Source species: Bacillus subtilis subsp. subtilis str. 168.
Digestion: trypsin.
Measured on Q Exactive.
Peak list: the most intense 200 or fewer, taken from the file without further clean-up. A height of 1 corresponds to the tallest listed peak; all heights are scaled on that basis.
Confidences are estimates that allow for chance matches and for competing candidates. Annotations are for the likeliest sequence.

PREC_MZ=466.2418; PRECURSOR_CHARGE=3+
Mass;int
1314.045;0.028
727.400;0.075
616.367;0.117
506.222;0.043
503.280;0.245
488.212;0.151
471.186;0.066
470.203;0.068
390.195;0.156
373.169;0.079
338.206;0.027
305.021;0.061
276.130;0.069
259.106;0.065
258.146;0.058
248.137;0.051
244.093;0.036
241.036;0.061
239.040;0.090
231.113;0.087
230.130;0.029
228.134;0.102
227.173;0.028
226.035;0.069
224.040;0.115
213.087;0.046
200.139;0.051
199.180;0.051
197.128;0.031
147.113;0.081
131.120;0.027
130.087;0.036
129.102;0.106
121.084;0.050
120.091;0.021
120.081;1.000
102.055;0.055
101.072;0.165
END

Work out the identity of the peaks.
101.072  a1+
102.055  imm. E
120.081  imm. F
121.084  imm. F iso1
129.102  y1-H2O+
130.087  y1-NH3+
147.113  y1+
199.180  int IL-CO
200.139  int LN-CO
227.173  int IL
228.134  int LN
244.093  int NE
248.137  a2+
258.146  y2-H2O+
259.106  b2-NH3+
276.130  b2+
373.169  y3-NH3+
390.195  y3+
488.212  b4-H2O+
503.280  y4+
506.222  b4+
616.367  y5+
727.400  y6-NH3+

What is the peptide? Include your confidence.
QFETFQILNEK
Est. probability: 99%

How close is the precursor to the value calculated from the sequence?
The calculated m/z equals 466.2418; accordingly, the error equals +0.1 ppm.